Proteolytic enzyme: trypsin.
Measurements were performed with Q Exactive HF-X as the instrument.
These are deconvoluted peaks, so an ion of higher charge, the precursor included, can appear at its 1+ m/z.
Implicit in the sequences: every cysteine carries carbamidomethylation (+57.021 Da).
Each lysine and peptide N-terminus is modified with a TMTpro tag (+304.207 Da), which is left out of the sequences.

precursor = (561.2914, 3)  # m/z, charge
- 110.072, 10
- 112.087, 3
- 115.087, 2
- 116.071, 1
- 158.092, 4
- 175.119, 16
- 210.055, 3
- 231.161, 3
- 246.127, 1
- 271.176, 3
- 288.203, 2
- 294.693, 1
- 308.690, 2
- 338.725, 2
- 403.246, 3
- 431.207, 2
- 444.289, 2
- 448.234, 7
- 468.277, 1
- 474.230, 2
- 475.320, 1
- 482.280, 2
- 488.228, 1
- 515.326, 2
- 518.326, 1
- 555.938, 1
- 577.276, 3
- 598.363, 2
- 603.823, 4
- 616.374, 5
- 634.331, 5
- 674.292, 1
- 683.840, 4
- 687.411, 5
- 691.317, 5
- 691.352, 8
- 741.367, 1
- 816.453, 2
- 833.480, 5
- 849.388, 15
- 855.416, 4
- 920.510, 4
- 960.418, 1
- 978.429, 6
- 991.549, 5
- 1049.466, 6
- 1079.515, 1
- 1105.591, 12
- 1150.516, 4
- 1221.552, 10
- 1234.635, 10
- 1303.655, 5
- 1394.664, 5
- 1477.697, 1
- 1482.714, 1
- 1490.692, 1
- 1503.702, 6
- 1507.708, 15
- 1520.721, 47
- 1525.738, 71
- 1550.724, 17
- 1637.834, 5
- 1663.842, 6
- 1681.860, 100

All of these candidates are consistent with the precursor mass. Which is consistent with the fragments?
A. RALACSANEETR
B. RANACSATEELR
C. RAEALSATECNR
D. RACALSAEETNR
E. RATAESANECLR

Answer: E
Matched b and y ions by option: 5 for A, 6 for B, 4 for C, 5 for D and 17 for E.

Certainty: 0.99
Peak identities:
175.119  y1
288.203  y2
448.234  y3
577.276  y4
691.317  y5
849.388  y7
978.429  y8
1049.466  y9
1150.516  y10
1221.552  y11
231.161  b1^2
833.480  b5
920.510  b6
991.549  b7
1105.591  b8
1234.635  b9
1394.664  b10
158.092  y1-NH3
271.176  y2-NH3
431.207  y3-NH3
674.292  y5-NH3
960.418  y8-H2O
515.326  b2-NH3
616.374  b3-NH3
308.690  b3-NH3^2
687.411  b4-NH3
816.453  b5-NH3
1681.860  prec
112.087  imm. R-NH3